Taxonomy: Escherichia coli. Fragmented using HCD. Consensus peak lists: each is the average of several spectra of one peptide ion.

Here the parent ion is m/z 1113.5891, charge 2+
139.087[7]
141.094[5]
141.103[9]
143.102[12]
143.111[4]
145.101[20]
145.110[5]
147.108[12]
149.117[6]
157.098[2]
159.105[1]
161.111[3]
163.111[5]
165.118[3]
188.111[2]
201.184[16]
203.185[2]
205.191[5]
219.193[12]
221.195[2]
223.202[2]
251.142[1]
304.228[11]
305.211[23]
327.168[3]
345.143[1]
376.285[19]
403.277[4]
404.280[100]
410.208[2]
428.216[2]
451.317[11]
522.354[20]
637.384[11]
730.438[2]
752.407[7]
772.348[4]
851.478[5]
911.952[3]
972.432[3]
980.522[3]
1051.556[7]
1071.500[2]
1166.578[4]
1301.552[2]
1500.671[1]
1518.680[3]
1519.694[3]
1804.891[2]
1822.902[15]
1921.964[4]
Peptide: (itraq8)-VPTGATTQDAEVDDAK(itraq8)
Chance of being right: 99%
Alternative assignments: n/a
PTMs: an iTRAQ 8-plex tag on the N-terminus and an iTRAQ 8-plex tag on K16 | Calculated mass: 2225.1637 Da | Explained intensity: 58% | Backbone bonds with an ion: 10 of 15 | Species: Escherichia coli
Interpreted peaks: b1+ (404.280), tag ion (305.211), y2+ (522.354), a1+ (376.285), y15+ (1822.902), y1+ (451.317), y3+ (637.384), y4+ (752.407), y7+ (1051.556), y5+ (851.478), y8+ (1166.578), int PTGA (327.168), y6+ (980.522), y15++ (911.952), y15-H2O+ (1804.891), b5+ (730.438), int PTGAT (428.216), int TQD (345.143)